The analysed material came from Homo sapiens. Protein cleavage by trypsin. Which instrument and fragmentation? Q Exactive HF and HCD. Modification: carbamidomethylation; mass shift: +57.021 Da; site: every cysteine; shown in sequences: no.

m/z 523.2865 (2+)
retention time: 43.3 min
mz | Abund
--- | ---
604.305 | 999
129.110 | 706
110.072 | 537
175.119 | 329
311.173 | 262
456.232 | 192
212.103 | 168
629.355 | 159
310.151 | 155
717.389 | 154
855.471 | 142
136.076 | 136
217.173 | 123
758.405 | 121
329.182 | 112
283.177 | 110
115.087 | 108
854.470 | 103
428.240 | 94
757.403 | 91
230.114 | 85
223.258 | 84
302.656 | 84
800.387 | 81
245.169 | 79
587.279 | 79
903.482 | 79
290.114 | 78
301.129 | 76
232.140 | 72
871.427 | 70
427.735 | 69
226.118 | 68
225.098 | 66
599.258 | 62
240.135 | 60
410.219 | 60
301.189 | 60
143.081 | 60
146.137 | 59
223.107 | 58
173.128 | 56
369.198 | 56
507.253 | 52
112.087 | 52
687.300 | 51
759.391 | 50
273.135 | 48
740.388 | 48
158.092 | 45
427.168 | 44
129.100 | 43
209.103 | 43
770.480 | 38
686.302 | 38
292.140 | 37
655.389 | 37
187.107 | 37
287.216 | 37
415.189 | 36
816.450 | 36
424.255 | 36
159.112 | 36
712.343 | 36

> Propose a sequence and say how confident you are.
AASVIPGSTSR (99%)

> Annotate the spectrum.
175.12 y1, 507.25 y5, 604.31 y6, 302.66 y6^2, 717.39 y7, 816.45 y8, 903.48 y9, 143.08 b2, 230.11 b3, 329.18 b4, 158.09 y1-NH3, 587.28 y6-NH3, 212.10 b3-H2O, 311.17 b4-H2O, 424.26 b5-H2O, 115.09 a2, 301.19 a4, 112.09 immonium R-NH3

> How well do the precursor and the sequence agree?
Against the calculated m/z of 523.2855, the error is +2.0 ppm.

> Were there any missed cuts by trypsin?
No.

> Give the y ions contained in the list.
y1, y5, y6, y7, y8 and y9.

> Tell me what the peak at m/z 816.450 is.
The peak at m/z 816.450 is the ion y8, which here means the last 8 residues (VIPGSTSR), charge 1+.